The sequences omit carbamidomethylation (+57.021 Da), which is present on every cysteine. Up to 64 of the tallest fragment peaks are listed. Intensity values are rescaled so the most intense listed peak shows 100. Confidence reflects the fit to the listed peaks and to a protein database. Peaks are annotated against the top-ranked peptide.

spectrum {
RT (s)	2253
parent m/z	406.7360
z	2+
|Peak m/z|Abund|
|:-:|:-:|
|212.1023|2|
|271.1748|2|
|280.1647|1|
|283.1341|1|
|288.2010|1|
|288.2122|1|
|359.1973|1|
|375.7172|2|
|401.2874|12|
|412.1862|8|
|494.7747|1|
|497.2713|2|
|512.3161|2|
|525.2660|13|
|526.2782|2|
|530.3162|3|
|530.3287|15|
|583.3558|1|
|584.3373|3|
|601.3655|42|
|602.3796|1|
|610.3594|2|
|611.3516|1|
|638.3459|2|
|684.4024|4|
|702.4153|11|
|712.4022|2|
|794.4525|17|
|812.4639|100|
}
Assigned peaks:
ion	m/z
y2	288.2010
y3	401.2874
y4	530.3287
y5	601.3655
y6	684.4024
b2	212.1023
b4	412.1862
b5	525.2660
b6	638.3459
y2-NH3	271.1748
y4-H2O	512.3161
y5-H2O	583.3558
y5-NH3	584.3373
a5	497.2713
precursor	812.4639
Putative IDs:
1. QT[-18.0106]AELLR - 0.80
Precursor neutral mass: 811.457 Da

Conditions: Digested with trypsin. MS instrument: timsTOF HT.